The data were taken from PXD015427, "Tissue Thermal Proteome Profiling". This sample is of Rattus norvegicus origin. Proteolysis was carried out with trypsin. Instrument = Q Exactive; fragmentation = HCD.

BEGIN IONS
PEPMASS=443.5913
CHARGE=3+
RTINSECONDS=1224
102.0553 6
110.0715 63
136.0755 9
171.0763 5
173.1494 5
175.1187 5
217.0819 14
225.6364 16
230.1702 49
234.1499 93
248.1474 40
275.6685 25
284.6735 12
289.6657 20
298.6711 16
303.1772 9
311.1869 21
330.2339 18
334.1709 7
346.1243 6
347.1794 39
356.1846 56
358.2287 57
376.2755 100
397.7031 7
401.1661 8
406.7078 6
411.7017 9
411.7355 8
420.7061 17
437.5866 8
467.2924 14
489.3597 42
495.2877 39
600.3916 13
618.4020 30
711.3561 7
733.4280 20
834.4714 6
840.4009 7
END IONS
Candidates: {"[+229.1629]-QHTDEIK[+229.1629]": "99%"}
PTMs: a TMT 6/10/11-plex tag on the N-terminus and a TMT 6/10/11-plex tag on K7; Formula: C52[13C]8H99N13[15N]2O18; Calculated mass: 1327.7502 Da; Error: +1.4 ppm; Intensity explained: 75%; Cleavages seen: 6 of 6; Protein: Multimerin 2 (Mmrn2, A0A8I6GHU7); Precursor neutral mass: 1327.752 Da; Order not fixed by the main ion series: none
Peak labels:
mz,ion
102.06,imm E
110.07,imm H
217.08,internal-TD
230.17,intact tag
248.15,b2++
289.67,b3-H2O++
298.67,b3++
330.23,a1
346.12,internal-TDE
347.18,b4-H2O++
356.18,b4++
358.23,b1
376.28,y1
411.70,b5-H2O++
420.71,b5++
437.59,precursor-H2O+++
467.29,a2
489.36,y2
495.29,b2
600.39,y3-H2O
618.40,y3
711.36,b4
733.43,y4
834.47,y5
840.40,b5